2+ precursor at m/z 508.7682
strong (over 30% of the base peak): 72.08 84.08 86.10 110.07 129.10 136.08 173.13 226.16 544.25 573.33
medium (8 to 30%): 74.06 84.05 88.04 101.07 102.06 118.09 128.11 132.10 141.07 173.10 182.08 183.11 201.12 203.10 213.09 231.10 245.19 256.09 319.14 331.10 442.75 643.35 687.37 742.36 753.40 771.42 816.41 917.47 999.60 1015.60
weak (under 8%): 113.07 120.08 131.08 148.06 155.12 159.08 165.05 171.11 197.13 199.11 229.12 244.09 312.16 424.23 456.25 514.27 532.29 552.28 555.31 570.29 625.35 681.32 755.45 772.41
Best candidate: VTENPKTEV
How sure: 0.99
Other candidates: nothing close
PTMs: none
Bond coverage: 5 of 8
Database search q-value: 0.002
From protein: Insulin-like growth factor 1 receptor (IGF1R, P08069)
Protein positions: 683-691
Peak labels:
- y1, 118.09
- y5, 573.33
- y6, 687.37
- y7, 816.41
- y8, 917.47
- b2, 201.12
- y2-H2O, 229.12
- y5-H2O, 555.31
- b2-H2O, 183.11
- b3-H2O, 312.16
- a2, 173.13
- internal PKTE, 456.25
- V immonium, 72.08
- T immonium, 74.06
- E-H2O immonium, 84.05
- K-NH3 immonium, 84.08
- E immonium, 102.06

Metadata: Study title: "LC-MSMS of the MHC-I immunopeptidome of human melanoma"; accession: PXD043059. Organism of origin: Homo sapiens. The sample: extract: MHC class I immunoprecipitated peptides. No enzymatic digestion preceded the measurement of these peptides. Spectra were acquired on orbitrap.